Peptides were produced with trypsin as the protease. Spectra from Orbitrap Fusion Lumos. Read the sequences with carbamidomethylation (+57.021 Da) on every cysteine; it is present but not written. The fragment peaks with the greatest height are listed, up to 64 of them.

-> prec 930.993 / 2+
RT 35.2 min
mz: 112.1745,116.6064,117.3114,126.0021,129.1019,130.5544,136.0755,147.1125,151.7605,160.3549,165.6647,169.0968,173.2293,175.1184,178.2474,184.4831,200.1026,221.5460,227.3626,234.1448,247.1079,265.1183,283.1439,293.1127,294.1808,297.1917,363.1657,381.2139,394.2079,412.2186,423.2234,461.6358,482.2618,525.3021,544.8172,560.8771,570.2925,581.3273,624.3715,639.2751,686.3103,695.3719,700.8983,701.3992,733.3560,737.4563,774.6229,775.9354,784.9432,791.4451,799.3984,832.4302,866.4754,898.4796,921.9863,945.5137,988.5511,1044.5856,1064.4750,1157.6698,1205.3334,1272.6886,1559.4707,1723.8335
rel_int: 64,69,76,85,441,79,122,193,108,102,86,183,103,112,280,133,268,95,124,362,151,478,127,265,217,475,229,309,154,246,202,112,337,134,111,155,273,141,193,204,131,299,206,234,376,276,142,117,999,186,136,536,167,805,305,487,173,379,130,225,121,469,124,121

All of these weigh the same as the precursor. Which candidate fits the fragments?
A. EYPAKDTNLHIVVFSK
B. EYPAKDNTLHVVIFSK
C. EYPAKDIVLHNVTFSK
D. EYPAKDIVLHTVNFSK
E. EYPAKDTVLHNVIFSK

Option C, EYPAKDIVLHNVTFSK. For the b and y ions, the match counts are 9 for A, 9 for B, 15 for C, 13 for D and 9 for E.

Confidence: 99%
Peak labels: 129.10 y1-H2O; 136.08 imm(Y); 147.11 y1; 169.10 int(PA); 234.14 y2; 265.12 a2; 293.11 b2; 297.19 int(PAK); 381.21 y3; 412.22 int(PAKD); 482.26 y4; 525.30 int(PAKDI); 581.33 y5; 624.37 int(PAKDIV); 686.31 b6-H2O; 695.37 y6; 700.90 y12^2; 701.40 y12^2 13C; 775.94 y14-H2O^2; 784.94 y14^2; 799.40 b7-H2O; 832.43 y7; 866.48 y15^2; 921.99 parent-H2O^2; 945.51 y8; 1044.59 y9; 1157.67 y10; 1272.69 y11